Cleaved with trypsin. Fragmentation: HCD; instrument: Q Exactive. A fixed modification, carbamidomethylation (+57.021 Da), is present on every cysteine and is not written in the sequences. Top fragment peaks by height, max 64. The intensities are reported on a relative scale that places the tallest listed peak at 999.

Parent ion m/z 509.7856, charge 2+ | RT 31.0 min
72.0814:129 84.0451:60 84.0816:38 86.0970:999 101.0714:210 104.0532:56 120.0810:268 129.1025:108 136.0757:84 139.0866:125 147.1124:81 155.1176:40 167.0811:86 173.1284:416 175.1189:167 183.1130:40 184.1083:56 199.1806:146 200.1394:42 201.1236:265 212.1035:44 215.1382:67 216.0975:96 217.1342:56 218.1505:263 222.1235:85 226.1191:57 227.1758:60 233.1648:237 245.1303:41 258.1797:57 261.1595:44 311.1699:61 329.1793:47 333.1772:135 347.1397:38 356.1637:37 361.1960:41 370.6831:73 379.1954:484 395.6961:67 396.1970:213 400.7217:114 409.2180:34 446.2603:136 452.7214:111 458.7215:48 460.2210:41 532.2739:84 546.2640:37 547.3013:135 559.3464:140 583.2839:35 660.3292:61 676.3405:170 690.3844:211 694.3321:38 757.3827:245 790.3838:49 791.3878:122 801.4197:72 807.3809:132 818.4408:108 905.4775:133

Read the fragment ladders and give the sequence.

In neutral form, the 2+ precursor at m/z 509.7856 has a mass of 1017.557 Da.

y ions read from the C-terminal end; the starting point is water plus a proton (19.018):
y1 147.1124: +128.0946 = K
y2 218.1505: +71.0381 = A
y3 333.1772: +115.0267 = D
y4 446.2603: +113.0831 = L/I
y5 559.3464: +113.0861 = L/I
y6 690.3844: +131.0380 = M
y7 818.4408: +128.0564 = Q
y8 905.4775: +87.0367 = S
Interval from the last y ion to the full peptide (MH+): 113.09 = L/I

b-ion series, N-terminus onward, starting at 1.007 (a proton):
b2 201.1236: +200.1163 = a gap that fits L/I + S, or T + V (order open)
b3 329.1793: +128.0557 = Q
b4 460.2210: +131.0417 = M
b(n) 801.4197: +341.1987 = an unresolved gap
From the last b ion up to MH+ less water: 199.13 = a gap that fits A + K (order open)

Result: LSQMILDAK, 1017.553 Da (calculated). The mass differences alone cannot distinguish L from I.

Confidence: high, 99%
Fragment annotation: 84.0451 -> Imm-Q-NH3, 84.0816 -> Imm-K-NH3, 86.0970 -> Imm-L/I, 101.0714 -> Imm-Q, 104.0532 -> Imm-M, 129.1025 -> y1-H2O, 147.1124 -> y1, 173.1284 -> a2, 183.1130 -> b2-H2O, 199.1806 -> internal IL-CO, 200.1394 -> y2-H2O, 201.1236 -> b2, 216.0975 -> internal SQ, 218.1505 -> y2, 227.1758 -> internal IL, 245.1303 -> internal MI, 311.1699 -> b3-H2O, 329.1793 -> b3, 333.1772 -> y3, 347.1397 -> internal SQM, 400.7217 -> y7-H2O++, 446.2603 -> y4, 460.2210 -> b4, 559.3464 -> y5, 690.3844 -> y6, 801.4197 -> b7, 818.4408 -> y7, 905.4775 -> y8